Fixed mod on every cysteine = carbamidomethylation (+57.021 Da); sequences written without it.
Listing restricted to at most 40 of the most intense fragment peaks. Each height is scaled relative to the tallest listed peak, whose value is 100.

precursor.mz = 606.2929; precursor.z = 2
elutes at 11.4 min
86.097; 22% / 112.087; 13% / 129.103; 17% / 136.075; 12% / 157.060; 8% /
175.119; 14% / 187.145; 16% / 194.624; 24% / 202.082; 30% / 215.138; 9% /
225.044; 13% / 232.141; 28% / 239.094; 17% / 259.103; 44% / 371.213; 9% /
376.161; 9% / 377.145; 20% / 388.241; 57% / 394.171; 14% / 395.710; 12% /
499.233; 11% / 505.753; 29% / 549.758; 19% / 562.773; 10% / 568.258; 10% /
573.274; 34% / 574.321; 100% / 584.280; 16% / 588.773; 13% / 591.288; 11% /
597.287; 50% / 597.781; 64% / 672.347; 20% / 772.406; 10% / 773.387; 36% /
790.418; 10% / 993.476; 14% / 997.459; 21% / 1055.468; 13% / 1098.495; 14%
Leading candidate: SNGYTVSDRGR (prob. 0.99)
Molecular formula: C48H78N18O19 | Monoisotopic mass: 1210.5691 Da | Precursor error: +1.8 ppm | Share of listed intensity explained: 55% | Species: Frankia alni | Precursor neutral mass: 1210.571 Da | Order not shown by the fragments: T5-D8
Assignments:
  112.087 imm. R-NH3
  136.075 imm. Y
  175.119 y1
  202.082 b2
  232.141 y2
  259.103 b3
  371.213 y3-NH3
  388.241 y3
  395.710 y7++
  505.753 y9++
  562.773 y10++
  573.274 y5-NH3
  597.287 precursor-H2O++
  597.781 precursor-NH3++
  672.347 y6-NH3
  772.406 y7-H2O
  773.387 y7-NH3
  790.418 y7
  993.476 y9-NH3

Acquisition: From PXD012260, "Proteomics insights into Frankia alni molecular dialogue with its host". Sample species: Frankia alni ACN14a. The sample: strain: ACN14a. Protease: trypsin. Spectra from Q Exactive.